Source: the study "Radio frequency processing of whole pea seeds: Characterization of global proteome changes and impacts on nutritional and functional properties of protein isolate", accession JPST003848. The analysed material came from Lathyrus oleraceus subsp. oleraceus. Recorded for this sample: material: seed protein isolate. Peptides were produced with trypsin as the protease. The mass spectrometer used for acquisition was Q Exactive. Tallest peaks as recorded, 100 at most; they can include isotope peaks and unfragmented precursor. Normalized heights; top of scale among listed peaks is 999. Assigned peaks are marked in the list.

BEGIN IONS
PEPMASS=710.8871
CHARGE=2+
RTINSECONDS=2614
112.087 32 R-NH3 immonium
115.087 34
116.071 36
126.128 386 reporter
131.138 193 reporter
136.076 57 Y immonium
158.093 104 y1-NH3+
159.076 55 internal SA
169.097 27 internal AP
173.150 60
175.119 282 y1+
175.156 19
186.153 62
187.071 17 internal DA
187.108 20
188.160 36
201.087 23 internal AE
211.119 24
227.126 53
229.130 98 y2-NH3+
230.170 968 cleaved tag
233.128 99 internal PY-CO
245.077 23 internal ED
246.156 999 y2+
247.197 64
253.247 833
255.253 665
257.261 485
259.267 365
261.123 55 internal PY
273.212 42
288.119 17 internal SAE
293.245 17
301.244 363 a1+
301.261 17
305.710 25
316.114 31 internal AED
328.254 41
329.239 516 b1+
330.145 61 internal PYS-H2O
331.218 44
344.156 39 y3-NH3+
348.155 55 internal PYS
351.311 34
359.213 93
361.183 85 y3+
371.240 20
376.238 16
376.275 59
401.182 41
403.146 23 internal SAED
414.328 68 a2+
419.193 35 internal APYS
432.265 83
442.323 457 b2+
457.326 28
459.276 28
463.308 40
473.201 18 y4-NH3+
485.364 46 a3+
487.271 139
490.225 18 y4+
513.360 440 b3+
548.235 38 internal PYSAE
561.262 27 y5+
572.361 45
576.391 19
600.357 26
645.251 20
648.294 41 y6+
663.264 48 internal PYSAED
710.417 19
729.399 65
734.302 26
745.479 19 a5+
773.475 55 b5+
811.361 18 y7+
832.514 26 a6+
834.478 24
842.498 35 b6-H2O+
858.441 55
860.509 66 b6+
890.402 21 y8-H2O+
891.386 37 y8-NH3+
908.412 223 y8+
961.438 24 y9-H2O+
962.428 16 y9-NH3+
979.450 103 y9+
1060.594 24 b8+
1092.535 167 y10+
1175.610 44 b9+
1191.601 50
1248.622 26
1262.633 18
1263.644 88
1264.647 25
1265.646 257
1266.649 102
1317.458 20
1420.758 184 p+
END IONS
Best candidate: (tmt)-VLAPYSAEDAR [near certain]
Calculated mass: 1419.7561 Da; Share of listed intensity explained: 61%; Backbone bonds with an ion: 10 of 10; Precursor neutral mass: 1419.760 Da; Order taken from the database: none